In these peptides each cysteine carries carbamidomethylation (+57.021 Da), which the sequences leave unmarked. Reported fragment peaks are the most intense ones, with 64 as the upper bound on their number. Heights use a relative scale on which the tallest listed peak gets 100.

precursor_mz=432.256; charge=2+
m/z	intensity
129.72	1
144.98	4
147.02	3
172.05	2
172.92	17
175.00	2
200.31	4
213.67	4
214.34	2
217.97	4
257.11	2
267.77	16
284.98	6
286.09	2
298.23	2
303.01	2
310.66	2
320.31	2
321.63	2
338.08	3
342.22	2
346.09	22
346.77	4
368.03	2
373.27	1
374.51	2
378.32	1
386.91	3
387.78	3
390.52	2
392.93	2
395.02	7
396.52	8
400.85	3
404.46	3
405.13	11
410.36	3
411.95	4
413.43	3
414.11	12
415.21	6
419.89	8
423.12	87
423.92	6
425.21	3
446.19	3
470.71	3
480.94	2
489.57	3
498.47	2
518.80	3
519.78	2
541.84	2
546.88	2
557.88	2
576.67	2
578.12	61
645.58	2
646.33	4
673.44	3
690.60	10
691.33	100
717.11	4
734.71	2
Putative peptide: ATLFGGVAK (very strong)
Modified residues: none
Bonds covered: 4 of 8
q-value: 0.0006
Source protein: Putative NBD/HSP70 family sugar kinase (C8U37_104106, A0A2T5INT3)
Location: 360-368
Taxon: Trichococcus patagoniensis
Neutral mass: 862.497 Da
What each peak is: 691.33 (y7); 423.12 (prec-H2O++); 578.12 (y6); 346.09 (y7++); 172.92 (b2); 267.77 (b3-H2O); 414.11 (y5-NH3); 405.13 (a4); 217.97 (y2); 144.98 (a2); 646.33 (b7); 717.11 (b8); 147.02 (y1)

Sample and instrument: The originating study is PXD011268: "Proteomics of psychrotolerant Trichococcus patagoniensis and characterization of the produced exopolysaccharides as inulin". The sample was obtained from Trichococcus patagoniensis. Experimental condition: strain: DSM 18806T; material: cells; treatment: growth at 0 °C; extract: French press lysate, in-gel tryptic digest; fraction: gel slice c. enzyme=trypsin. Data were collected with CID fragmentation on LTQ Orbitrap. Fragment masses are of low resolution, good to about 0.5 m/z.